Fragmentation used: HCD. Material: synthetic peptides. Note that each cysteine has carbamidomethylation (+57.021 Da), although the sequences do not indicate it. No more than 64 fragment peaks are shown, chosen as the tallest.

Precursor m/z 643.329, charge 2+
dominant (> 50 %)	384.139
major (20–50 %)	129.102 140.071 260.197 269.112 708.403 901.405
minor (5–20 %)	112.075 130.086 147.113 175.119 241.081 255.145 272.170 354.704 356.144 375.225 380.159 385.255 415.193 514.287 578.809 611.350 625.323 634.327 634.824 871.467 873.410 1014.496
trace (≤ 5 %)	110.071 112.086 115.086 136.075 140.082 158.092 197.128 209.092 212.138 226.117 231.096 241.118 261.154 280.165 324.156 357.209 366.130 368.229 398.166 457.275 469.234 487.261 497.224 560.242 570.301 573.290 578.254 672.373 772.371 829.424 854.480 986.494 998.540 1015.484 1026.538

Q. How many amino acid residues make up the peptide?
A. 10 residues long.

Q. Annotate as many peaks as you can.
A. y1 +R = 175.119, y2 +P = 272.170, y3 +L = 385.255, y5 +PE = 611.350, y6 +P = 708.403, y6(2+) = 354.704, y7 +Y = 871.467, y8(2+) +R = 514.287, y9(2+) +E = 578.809, b3 +EER = 415.193, b4 +Y = 578.254, b7 +PPE = 901.405, b8 +L = 1014.496, y1-17 = 158.092, y2-17 = 255.145, y3-17 = 368.229, y9-17(2+) = 570.301, b2-18 = 241.081, b3-17 = 398.166, b4-18 = 560.242, a2 = 231.096, a7 = 873.410, a8 = 986.494, prec-18(2+) = 634.327, int. PPE = 324.156, R-17 immonium = 112.086, Y immonium = 136.075, prec-18(2+) 13C = 634.824

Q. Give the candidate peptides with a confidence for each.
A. EERYPPELPR (0.99)

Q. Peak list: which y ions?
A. y1, y2, y3, y5, y6, y7, y8 and y9.